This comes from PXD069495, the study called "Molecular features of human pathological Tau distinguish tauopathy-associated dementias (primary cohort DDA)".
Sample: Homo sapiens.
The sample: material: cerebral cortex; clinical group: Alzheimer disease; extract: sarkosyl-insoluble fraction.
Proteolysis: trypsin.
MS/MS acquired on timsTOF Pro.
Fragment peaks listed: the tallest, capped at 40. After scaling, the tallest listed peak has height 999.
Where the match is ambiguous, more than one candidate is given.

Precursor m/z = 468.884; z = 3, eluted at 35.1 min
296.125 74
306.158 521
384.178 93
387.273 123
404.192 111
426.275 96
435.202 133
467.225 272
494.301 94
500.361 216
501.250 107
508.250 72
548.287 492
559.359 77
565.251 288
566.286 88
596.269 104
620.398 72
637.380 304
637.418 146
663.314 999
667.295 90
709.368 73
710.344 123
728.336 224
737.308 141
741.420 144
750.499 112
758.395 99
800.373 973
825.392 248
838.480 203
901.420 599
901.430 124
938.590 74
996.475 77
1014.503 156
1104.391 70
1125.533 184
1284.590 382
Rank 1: C[+71.0371]SELTHDLEMR (confident, 99%)
Share of listed intensity explained: 50%
Backbone bonds with an ion: 7 of 10
Protein: Coiled-coil domain-containing 92B (CCDC92B, A0A8I5KY20)
Residues: 42-52
Order taken from the database: C1-E3, M10-R11
Labelled peaks:
y5	663.314
y6	800.373
y7	901.420
y2	306.158
y4	548.287
internal LTHD	467.225
y9-H2O	1125.533
y8	1014.503
y3	435.202